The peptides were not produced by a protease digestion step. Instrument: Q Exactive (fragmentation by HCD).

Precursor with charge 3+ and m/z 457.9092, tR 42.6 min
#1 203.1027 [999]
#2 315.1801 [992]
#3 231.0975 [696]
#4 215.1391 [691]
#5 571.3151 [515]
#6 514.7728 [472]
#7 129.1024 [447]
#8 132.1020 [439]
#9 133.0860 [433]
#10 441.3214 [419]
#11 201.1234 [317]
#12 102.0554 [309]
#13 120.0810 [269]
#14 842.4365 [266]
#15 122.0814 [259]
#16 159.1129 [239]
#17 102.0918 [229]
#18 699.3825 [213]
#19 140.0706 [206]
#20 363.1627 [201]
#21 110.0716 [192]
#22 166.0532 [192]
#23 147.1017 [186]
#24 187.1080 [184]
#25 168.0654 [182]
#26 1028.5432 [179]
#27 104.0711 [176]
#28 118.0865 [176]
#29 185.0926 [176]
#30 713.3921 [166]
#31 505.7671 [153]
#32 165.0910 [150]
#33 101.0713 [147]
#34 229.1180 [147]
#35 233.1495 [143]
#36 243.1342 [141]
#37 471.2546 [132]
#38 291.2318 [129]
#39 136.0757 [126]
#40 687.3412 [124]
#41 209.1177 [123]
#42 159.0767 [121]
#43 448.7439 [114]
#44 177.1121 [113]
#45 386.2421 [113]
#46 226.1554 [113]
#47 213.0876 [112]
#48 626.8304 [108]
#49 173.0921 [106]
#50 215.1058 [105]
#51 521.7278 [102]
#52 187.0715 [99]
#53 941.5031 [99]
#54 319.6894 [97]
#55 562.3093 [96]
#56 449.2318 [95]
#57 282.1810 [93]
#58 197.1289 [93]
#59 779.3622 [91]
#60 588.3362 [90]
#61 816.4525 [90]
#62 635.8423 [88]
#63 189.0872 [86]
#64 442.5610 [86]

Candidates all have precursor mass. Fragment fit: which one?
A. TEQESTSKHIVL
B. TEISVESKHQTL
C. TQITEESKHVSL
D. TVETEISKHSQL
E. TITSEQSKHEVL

Option: B; peptide: TEISVESKHQTL. Counting the matched b and y ions gives 4 for A, 11 for B, 2 for C, 6 for D and 3 for E.

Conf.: 0.99
Peak assignments: 101.0713 [Imm-Q]; 102.0554 [Imm-E]; 110.0716 [Imm-H]; 132.1020 [y1]; 203.1027 [a2]; 213.0876 [b2-H2O]; 215.1391 [y2-H2O]; 231.0975 [b2]; 233.1495 [y2]; 471.2546 [y8²⁺]; 505.7671 [y9-H2O²⁺]; 514.7728 [y9²⁺]; 562.3093 [y10-H2O²⁺]; 571.3151 [y10²⁺]; 626.8304 [y11-H2O²⁺]; 635.8423 [y11²⁺]; 713.3921 [y6]; 842.4365 [y7]; 941.5031 [y8]; 1028.5432 [y9]